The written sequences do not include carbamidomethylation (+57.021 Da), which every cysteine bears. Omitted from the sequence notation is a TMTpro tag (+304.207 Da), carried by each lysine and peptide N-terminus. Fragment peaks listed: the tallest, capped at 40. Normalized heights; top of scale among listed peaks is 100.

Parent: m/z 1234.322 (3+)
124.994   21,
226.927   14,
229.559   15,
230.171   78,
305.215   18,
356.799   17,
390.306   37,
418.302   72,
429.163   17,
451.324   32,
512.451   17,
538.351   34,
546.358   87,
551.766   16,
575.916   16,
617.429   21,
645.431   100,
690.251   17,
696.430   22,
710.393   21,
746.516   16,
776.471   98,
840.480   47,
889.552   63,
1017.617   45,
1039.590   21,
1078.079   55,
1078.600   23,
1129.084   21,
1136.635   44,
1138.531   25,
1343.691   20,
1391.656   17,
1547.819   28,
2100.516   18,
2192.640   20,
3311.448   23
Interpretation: LQVMIQPSEDIVRPENGPEQPQAGSSASK
Certainty: 0.90
PTMs: only the fixed ones
Calculated mass: 3699.9387 Da
Intensity explained: 63%
Bond coverage: 13 of 28
Source protein: Sodium- and chloride-dependent GABA transporter 1 (Slc6a1, P31648)
Protein positions: 567-595
Protein's organism: Mus musculus
Observed mass: 3699.944 Da
Peak annotations:
- y1, 451.324
- y2, 538.351
- y4, 696.430
- y6, 840.480
- y8, 1039.590
- y9, 1136.635
- y13, 1547.819
- b1, 418.302
- b2, 546.358
- b3, 645.431
- b4, 776.471
- b5, 889.552
- b6, 1017.617
- a1, 390.306
- a3, 617.429
- PSED internal, 429.163
- intact tag, 305.215

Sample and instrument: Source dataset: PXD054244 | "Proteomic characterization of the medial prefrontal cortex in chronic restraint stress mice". The sample material stems from Mus musculus. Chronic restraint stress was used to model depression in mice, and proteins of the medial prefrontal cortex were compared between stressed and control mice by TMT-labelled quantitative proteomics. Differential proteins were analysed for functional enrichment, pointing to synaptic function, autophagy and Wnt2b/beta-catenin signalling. Peptides were generated by digestion with trypsin. Tandem mass spectra were obtained on Orbitrap Fusion Lumos.